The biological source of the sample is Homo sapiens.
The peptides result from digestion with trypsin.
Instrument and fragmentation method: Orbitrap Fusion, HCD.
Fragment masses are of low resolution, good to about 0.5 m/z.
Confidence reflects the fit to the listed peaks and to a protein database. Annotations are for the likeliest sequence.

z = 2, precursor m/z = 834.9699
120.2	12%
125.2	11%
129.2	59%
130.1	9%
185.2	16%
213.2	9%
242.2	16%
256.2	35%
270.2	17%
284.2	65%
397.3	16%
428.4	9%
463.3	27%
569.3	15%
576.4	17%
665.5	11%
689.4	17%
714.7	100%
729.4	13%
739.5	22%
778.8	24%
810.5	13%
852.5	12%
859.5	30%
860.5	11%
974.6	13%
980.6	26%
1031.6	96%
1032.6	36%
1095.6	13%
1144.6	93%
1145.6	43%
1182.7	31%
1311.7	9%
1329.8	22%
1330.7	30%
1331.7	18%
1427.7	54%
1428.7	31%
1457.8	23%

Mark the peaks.
* 129.2 = y1-H2O
* 242.2 = b2
* 463.3 = y5
* 576.4 = y6
* 689.4 = y7
* 714.7 = y14^2
* 778.8 = y15^2
* 810.5 = b7
* 859.5 = y9
* 860.5 = y9 M+1
* 974.6 = y10
* 980.6 = b9
* 1031.6 = y11
* 1032.6 = y11 M+1
* 1144.6 = y12
* 1145.6 = y12 M+1
* 1330.7 = y13
* 1331.7 = y13 M+1
* 1427.7 = y14
* 1428.7 = y14 M+1

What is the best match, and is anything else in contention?
LKPWLGDGLLLSGGDK, near certain

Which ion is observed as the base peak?
The ion y14^2 gives the peak at m/z 714.7; it corresponds to the last 14 residues (PWLGDGLLLSGGDK), charge 2+.